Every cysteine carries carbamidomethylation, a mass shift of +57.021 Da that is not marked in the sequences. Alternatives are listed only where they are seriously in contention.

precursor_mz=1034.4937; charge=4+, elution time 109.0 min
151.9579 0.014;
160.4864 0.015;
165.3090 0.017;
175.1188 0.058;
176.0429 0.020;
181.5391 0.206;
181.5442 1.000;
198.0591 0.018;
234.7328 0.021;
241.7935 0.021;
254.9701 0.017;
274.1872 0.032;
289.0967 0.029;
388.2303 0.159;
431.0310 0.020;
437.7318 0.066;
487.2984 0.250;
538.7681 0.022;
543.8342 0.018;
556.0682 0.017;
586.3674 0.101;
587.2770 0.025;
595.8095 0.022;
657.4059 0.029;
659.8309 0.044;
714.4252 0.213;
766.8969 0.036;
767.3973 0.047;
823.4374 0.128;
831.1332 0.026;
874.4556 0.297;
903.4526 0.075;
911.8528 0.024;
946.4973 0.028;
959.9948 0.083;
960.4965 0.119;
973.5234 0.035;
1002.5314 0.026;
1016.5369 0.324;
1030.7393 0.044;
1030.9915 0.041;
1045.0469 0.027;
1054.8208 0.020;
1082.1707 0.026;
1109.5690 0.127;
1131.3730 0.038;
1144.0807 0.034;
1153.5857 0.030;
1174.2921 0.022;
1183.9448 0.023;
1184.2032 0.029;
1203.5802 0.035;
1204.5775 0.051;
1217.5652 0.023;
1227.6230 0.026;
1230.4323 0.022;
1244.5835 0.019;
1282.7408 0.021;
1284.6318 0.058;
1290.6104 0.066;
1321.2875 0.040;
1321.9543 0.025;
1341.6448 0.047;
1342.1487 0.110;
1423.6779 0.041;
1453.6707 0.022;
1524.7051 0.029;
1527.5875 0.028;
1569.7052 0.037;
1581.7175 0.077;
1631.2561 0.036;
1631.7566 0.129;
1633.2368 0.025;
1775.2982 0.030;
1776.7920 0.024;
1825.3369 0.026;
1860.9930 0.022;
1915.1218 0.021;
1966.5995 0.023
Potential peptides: {"RSDLDRFWLETLLCLIGESFDDYSDDVCGAVVNVR": "99%"}
Elemental formula: C180H276N48O60S2 | Calculated mass: 4133.9463 Da | Intensity explained: 57% | Precursor neutral mass: 4133.946 Da | Order taken from the database: R1-D5, R6-W8, L9-E10, T11-L12, S19-D22
Labelled peaks: 175.1188 [y1], 274.1872 [y2], 289.0967 [internal CGA], 388.2303 [y3], 437.7318 [y8++], 487.2984 [y4], 538.7681 [b8++], 586.3674 [y5], 587.2770 [b5], 657.4059 [y6], 659.8309 [b10++], 714.4252 [y7], 766.8969 [b12++], 767.3973 [b12++ M+1], 823.4374 [b13++], 874.4556 [y8], 903.4526 [b14++], 959.9948 [b15++], 960.4965 [b15++ M+1], 973.5234 [y9], 1016.5369 [b16++], 1045.0469 [b17++], 1054.8208 [b26+++], 1109.5690 [b18++], 1144.0807 [b19-H2O++], 1203.5802 [y11], 1204.5775 [y11 M+1], 1290.6104 [y12], 1341.6448 [b22++], 1342.1487 [b22++ M+1], 1453.6707 [y13], 1581.7175 [b26++], 1631.2561 [b27++], 1631.7566 [b27++ M+1], 1775.2982 [b30++]

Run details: Biological source: Homo sapiens. Peptides were produced with trypsin as the protease. Data were collected on Orbitrap Eclipse.